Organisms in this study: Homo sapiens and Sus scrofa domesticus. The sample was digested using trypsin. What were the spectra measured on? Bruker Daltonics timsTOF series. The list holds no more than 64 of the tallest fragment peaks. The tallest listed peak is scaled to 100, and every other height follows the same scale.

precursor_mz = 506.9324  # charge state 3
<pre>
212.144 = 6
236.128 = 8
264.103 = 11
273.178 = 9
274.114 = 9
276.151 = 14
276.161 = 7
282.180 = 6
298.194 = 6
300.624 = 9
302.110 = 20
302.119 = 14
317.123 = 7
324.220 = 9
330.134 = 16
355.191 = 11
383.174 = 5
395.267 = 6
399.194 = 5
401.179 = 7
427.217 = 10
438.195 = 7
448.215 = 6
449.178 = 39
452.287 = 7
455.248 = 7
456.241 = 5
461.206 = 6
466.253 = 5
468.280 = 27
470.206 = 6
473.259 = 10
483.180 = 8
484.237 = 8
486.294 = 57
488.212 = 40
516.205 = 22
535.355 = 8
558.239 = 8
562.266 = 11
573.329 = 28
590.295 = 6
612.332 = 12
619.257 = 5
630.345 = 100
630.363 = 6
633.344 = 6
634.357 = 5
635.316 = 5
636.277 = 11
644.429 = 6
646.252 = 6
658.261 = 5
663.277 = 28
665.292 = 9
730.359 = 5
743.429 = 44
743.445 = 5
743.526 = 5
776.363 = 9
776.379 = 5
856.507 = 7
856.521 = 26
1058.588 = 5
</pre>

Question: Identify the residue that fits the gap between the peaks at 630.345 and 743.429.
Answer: The step is 113.084; leucine or isoleucine (L/I) has residue mass 113.084 and matches it.

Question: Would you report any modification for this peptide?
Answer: No, none.

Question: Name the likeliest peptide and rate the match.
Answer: DVDWFLLGSPIEK (high)

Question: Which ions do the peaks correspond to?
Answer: {"y2 +EK": 276.15, "y4 +PI": 486.29, "y5 +S": 573.33, "y6 +G": 630.35, "y7 +L": 743.43, "y8 +L": 856.51, "b3 +DVD": 330.13, "b4 +W": 516.21, "b5 +F": 663.28, "b6 +L": 776.36, "y4-H2O": 468.28, "y6-H2O": 612.33, "a4": 488.21, "int. VDW": 401.18, "int. SPIE": 427.22, "int. DWFL": 562.27}